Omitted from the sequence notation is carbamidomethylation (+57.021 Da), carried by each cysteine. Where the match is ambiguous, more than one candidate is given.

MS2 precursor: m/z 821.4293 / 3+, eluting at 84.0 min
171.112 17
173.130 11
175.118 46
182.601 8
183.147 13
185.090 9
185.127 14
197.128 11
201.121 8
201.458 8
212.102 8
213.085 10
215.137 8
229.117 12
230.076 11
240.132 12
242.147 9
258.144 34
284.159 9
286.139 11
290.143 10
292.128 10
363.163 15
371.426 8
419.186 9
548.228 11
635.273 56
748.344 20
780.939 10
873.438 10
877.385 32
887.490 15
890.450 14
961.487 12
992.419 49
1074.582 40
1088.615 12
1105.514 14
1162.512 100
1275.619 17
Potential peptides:
1) YKELQDIIAILGIDELSEEDR: 99%
Modified residues: none; Formula: C108H176N26O39; Precursor mass error: +3.0 ppm; Matched intensity: 76%; Cleavages seen: 13 of 20; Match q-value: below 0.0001; Source protein: ATP synthase subunit beta, chloroplastic (atpB, A0T0D2); Residues: 382-402; Organism: Phaeodactylum tricornutum; Residues the ladder does not order: Y1-I7, I8-A9
Fragment matches:
y10: 1162.512
y5: 635.273
y8: 992.419
y1: 175.118
b9: 1074.582
int(KE): 258.144
y7: 877.385
y6: 748.344
y11: 1275.619
int(LG): 171.112
int(IA): 185.127
b7: 890.450
y9: 1105.514
int(KE-H2O): 240.132
int(DI): 229.117
int(LS-CO): 173.130
y4: 548.228
int(GID): 286.139
y2: 290.143
b7-NH3: 873.438
y3: 419.186
int(LQ): 242.147
int(LS): 201.121

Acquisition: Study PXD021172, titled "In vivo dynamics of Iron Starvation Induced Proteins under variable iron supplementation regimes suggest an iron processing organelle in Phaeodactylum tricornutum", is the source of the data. Organism(s): Phaeodactylum tricornutum. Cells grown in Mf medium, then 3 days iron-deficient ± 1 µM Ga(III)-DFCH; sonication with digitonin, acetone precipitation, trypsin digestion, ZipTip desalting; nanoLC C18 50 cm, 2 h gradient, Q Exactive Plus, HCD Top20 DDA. Experimental condition: material: cells. Protease used: trypsin. Mass spectrometer used: Q Exactive Plus.